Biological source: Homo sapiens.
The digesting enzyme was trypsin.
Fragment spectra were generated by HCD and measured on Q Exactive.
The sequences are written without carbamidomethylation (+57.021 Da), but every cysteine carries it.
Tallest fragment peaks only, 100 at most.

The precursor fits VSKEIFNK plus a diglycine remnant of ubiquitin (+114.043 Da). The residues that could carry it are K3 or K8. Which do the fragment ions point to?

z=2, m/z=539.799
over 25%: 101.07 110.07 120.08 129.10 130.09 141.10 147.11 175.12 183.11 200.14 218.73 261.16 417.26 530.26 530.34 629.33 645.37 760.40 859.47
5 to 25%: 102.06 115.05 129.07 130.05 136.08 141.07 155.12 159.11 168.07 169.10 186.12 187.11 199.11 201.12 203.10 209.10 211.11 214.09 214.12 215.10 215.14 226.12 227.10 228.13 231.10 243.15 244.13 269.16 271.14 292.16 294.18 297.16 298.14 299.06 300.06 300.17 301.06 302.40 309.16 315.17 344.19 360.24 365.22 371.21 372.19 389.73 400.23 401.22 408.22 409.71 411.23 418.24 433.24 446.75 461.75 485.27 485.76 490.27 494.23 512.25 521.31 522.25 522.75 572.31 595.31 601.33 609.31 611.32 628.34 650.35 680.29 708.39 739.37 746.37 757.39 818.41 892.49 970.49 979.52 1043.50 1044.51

It is K3, and not K8, that fits y1 at 147.11, y3 at 408.22 and y5 at 650.35. VSK[GG]EIFNK, modified at K3.

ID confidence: 0.99
Peak identities:
* 102.06 = E immonium
* 120.08 = F immonium
* 129.10 = y1-H2O
* 130.09 = y1-NH3
* 147.11 = y1
* 159.11 = a2
* 169.10 = b2-H2O
* 187.11 = b2
* 243.15 = y2-H2O
* 244.13 = y2-NH3
* 261.16 = y2
* 401.22 = b6-NH3^2
* 408.22 = y3
* 411.23 = b3-H2O
* 446.75 = y6^2
* 490.27 = y7^2
* 521.31 = y4
* 650.35 = y5
* 892.49 = y6
* 979.52 = y7